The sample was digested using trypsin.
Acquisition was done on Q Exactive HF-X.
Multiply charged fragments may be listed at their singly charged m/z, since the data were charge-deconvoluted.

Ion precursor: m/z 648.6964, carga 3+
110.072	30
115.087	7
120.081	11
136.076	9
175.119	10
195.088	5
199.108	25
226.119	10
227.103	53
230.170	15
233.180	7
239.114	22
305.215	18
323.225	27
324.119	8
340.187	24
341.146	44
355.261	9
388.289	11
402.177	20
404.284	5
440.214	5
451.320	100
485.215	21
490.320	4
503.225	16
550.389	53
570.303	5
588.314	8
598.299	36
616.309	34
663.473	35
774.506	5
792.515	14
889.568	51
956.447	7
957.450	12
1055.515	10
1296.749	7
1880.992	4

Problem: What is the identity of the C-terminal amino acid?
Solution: K = lysine.

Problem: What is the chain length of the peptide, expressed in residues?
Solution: 14 amino acid residues.

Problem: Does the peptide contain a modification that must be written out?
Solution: Yes, it carries a TMTpro tag on K14.

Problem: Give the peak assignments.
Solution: 451.320 -> y1+, 550.389 -> y2+, 663.473 -> y3+, 792.515 -> y4+, 889.568 -> y5+, 239.114 -> b2+, 402.177 -> b3+, 503.225 -> b4+, 616.309 -> b5+, 956.447 -> b8+, 1055.515 -> b9+, 774.506 -> y4-H2O+, 485.215 -> b4-H2O+, 598.299 -> b5-H2O+, 588.314 -> a5+, 199.108 -> int(PE-CO), 226.119 -> int(PQ), 227.103 -> int(PE), 340.187 -> int(PEL), 341.146 -> int(PQD), 440.214 -> int(PQDV), 110.072 -> immonium H, 136.076 -> immonium Y, 305.215 -> cleaved tag

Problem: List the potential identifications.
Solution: THYTLPQDVPELVK[+304.2071], 99%

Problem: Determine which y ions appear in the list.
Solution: y1, y2, y3, y4 and y5.

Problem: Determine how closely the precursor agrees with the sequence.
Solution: The deviation from the calculated m/z of 648.6969 is -0.8 ppm.